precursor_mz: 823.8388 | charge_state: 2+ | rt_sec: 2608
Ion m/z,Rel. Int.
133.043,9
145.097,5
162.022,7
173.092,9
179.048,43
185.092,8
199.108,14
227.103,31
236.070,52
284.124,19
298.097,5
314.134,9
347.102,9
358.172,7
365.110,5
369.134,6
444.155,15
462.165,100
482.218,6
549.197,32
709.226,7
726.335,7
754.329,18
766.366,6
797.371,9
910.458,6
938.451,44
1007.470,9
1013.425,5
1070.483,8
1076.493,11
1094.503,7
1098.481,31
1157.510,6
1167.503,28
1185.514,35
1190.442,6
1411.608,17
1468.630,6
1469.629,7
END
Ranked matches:
1. ATGQVC[Carbamidomethyl]HALC[Carbamidomethyl]SPEGC[Carbamidomethyl] (confidence 99%)
Chemical formula: C64H103N21O24S3
Error: -1.0 ppm
Protein match: Epidermal growth factor receptor (EGFR, P00533)
Taxon: Homo sapiens
Matched peaks:
133.043,imm C(cam)
145.097,a(2)
173.092,b(2)
179.048,y(1)
185.092,int(SP)
199.108,int(PE-CO)
227.103,int(PE)
236.070,y(2)
284.124,int(PEG)
298.097,int(C[Carbamidomethyl]H)
314.134,int(SPE)
347.102,y(3)-H2O
358.172,b(4)
365.110,y(3)
369.134,int(C[Carbamidomethyl]HA)
444.155,y(4)-H2O
462.165,y(4)
482.218,int(C[Carbamidomethyl]HAL)
549.197,y(5)
709.226,y(6)
726.335,a(7)
754.329,b(7)
910.458,a(9)
938.451,b(9)
1070.483,a(10)
1098.481,b(10)
1167.503,b(11)-H2O
1185.514,b(11)
1190.442,y(10)
1411.608,b(13)
1468.630,b(14)
1469.629,b(14) isotope

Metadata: The biological material was derived from Homo sapiens. The sample: material: cells; genotype: EGFR S1039A; treatment: EGF; extract: EGFR immunoprecipitate; method: AP-MS, Q Exactive. Precursors were fragmented using HCD.